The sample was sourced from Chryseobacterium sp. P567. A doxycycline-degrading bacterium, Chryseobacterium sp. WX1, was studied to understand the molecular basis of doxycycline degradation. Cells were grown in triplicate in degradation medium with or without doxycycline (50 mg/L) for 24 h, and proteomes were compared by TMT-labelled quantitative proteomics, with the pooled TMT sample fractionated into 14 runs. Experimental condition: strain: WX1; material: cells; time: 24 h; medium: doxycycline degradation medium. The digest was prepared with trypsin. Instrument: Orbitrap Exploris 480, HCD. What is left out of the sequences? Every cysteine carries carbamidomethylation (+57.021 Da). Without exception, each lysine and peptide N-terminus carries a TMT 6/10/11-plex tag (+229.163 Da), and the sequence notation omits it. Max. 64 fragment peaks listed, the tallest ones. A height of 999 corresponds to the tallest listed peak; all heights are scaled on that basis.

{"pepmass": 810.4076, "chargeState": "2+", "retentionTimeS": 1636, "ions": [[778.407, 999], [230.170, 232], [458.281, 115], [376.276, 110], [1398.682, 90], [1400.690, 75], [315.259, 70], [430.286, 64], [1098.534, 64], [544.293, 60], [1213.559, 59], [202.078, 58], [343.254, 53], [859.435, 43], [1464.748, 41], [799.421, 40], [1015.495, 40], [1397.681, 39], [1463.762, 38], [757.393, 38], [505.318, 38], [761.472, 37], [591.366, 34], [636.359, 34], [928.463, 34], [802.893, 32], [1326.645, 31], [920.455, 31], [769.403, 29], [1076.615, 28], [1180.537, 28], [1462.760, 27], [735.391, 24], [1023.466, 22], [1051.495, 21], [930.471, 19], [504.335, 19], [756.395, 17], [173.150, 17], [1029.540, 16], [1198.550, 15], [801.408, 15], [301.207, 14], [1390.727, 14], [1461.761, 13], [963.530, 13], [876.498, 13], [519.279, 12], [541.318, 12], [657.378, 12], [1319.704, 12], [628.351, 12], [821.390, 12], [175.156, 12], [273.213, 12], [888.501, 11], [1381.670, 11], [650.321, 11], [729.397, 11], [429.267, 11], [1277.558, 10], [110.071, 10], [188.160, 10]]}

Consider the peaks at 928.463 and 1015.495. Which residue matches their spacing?
Between the peaks lies a gap of 87.032, matching serine (S), for which the residue mass is 87.032.

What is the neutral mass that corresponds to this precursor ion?
The m/z less the proton mass (1.00728), all multiplied by 2, is 1618.801 Da.

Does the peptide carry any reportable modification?
Yes, this peptide has oxidation on M3.

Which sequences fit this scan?
IDM(+15.99)SEYMEK
Certainty: very strong, 99%
Also possible: n/a

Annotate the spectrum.
230.170 -> cleaved tag, 315.259 -> a1, 343.254 -> b1, 376.276 -> y1, 430.286 -> a2, 458.281 -> b2, 505.318 -> y2, 541.318 -> b3-CH4SO, 628.351 -> b4-CH4SO, 636.359 -> y3, 757.393 -> b5-CH4SO, 778.407 -> parent-CH4SO^2, 799.421 -> y4, 801.408 -> parent-H2O^2, 821.390 -> b5, 920.455 -> b6-CH4SO, 928.463 -> y5, 1015.495 -> y6, 1051.495 -> b7-CH4SO, 1098.534 -> y7-CH4SO, 1180.537 -> b8-CH4SO, 1213.559 -> y8-CH4SO, 1277.558 -> y8

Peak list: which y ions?
y1, y2, y3, y4, y5, y6 and y8.

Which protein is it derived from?
ATP-dependent Clp protease ATP-binding subunit (EG352_15105, A0AAD1DXE3, Chryseobacterium indologenes), residues 594 to 602; it is shared, with other genes numbering 4.

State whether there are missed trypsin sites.
No site was missed.

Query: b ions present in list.
b1, b2 and b5.